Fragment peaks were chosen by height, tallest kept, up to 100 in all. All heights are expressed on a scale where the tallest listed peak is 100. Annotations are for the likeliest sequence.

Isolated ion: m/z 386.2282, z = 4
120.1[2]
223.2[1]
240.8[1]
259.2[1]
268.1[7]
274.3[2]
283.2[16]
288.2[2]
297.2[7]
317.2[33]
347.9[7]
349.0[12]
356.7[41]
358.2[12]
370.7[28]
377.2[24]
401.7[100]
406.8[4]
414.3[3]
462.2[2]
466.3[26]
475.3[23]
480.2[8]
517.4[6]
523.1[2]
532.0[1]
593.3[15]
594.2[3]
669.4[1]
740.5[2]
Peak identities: y4 at 517.4, y6++ at 358.2, y7++ at 401.7, y8++ at 475.3, y8+++ at 317.2, b5 at 480.2, b6 at 593.3, b6++ at 297.2, b7 at 740.5, b7++ at 370.7, b8++ at 414.3, y9-H2O++ at 523.1, y9-H2O+++ at 349.0, y8-H2O++ or y12-H2O+++ at 466.3, F immonium at 120.1, b6 iso1 at 594.2
Proposed peptides:
- GAHVDLFSVVPVK(+8.01)R(+10.01)	0.90
Modifications: a heavy SILAC label on K13 and a heavy SILAC label on R14; Formula: C58[13C]12H114N14[15N]6O18; Monoisotopic mass: 1540.8845 Da; Bonds covered: 5 of 13; Protein: succinate dehydrogenase (sdhA, A0A0H3K851); Location: 26-39; Order taken from the database: G1-D5, P11-R14

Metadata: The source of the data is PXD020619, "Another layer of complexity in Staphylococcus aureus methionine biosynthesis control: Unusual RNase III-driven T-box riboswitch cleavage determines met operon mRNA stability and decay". Sample from Staphylococcus aureus subsp. aureus str. Newman. Sample conditions: strain: Newman; material: cells; medium: chemically defined medium without methionine; treatment: methionine addition after methionine deprivation; dose: 10 mM methionine. Peptides were produced with trypsin as the protease. The fragment scans are low resolution (about ±0.5 m/z).